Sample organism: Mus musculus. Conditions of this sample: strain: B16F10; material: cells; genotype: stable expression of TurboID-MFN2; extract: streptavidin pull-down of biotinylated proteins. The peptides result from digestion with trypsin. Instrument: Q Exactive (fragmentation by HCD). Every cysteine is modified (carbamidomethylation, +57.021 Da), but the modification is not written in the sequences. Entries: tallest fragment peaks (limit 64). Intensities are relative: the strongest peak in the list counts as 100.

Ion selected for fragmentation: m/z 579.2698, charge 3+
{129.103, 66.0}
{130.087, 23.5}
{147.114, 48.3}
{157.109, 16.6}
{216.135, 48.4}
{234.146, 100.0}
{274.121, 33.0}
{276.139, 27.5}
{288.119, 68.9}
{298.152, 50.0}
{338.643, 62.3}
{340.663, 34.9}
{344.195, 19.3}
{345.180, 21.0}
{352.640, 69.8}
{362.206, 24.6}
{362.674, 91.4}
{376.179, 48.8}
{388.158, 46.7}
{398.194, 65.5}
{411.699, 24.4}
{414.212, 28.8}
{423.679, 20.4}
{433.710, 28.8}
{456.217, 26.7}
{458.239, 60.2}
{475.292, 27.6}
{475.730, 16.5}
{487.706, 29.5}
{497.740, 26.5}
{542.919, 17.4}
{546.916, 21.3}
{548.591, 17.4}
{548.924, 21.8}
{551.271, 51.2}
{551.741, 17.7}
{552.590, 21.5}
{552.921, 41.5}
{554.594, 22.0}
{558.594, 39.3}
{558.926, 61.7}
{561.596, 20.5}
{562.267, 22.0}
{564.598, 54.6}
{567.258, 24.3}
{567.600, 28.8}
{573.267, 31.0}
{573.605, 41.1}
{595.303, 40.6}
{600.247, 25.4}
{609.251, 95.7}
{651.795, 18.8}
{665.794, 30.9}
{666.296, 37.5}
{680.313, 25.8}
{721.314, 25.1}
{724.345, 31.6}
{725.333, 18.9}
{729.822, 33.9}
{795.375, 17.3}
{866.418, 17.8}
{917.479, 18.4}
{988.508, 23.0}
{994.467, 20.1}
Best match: RTAEHEAAQQDLQSK with an aluminium ion in place of three protons (+23.958 Da); the site is not settled (prob. 0.90)
Measured neutral mass: 1734.788 Da
Annotation: 129.103 y1-H2O; 130.087 y1-NH3; 147.114 y1; 216.135 y2-H2O; 234.146 y2; 298.152 b5++; 344.195 y3-H2O; 345.180 y3-NH3; 362.206 y3; 362.674 b6++; 398.194 b7++; 433.710 b8++; 458.239 b4; 475.292 y4; 497.740 b9++; 573.267 precursor-H2O+++; 573.605 precursor-NH3+++; 595.303 b5; 724.345 b6; 795.375 b7; 866.418 b8; 994.467 b9